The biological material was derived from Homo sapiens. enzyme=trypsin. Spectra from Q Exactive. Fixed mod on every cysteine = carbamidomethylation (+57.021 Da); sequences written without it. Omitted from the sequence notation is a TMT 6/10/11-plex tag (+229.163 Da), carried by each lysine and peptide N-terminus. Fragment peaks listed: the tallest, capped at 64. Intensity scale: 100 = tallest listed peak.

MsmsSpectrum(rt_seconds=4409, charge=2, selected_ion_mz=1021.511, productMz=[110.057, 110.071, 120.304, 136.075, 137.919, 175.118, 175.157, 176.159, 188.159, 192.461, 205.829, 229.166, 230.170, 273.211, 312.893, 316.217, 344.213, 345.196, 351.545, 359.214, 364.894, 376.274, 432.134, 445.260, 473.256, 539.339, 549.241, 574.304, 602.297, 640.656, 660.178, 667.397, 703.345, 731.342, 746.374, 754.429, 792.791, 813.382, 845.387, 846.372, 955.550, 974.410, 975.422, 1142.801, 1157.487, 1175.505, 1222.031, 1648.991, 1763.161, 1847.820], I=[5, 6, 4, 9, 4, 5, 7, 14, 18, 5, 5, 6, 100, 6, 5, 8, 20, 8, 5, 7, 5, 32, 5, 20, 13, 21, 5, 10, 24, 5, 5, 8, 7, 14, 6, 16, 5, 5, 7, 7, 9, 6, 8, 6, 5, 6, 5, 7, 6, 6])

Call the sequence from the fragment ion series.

The precursor sits at m/z 1021.511 with charge 2+, so the neutral mass is 2041.007 Da.

y ions read from the C-terminal end; the starting point is water plus a proton (19.018):
y1 376.274: +357.256 = K(+229.16)
y2 539.339: +163.065 = Y
y3 667.397: +128.058 = Q
y4 754.429: +87.032 = S
How far from the last y ion to MH+? 1287.59 = an unresolved gap

With a proton (1.007) as the starting point, the b ladder from the N-terminus reads:
b1 344.213: +343.206 = N with the terminal +229.16
b2 473.256: +129.043 = E
b3 602.297: +129.041 = E
b4 731.342: +129.045 = E
b5 845.387: +114.045 = N
b(n) 1175.505: +330.118 = an unresolved gap

b 1175.505 plus y 754.429 differs from the neutral mass plus two protons by 113.09 = L/I

Sequence with mass gaps: NEEEN[gap 330.118]LSQYK. Each L may be isoleucine.

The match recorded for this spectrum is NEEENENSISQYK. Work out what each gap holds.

Gap 330.118 -> ENS (330.118)
Its calculated mass is 2041.001 Da, and the precursor gives 2041.007.

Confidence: 99%
Ions assigned: [(376.274, "y1"), (539.339, "y2"), (667.397, "y3"), (754.429, "y4"), (344.213, "b1"), (473.256, "b2"), (602.297, "b3"), (731.342, "b4"), (845.387, "b5"), (1175.505, "b8"), (1157.487, "b8-H2O"), (316.217, "a1"), (445.260, "a2"), (574.304, "a3"), (703.345, "a4"), (136.075, "immonium Y"), (230.170, "intact tag")]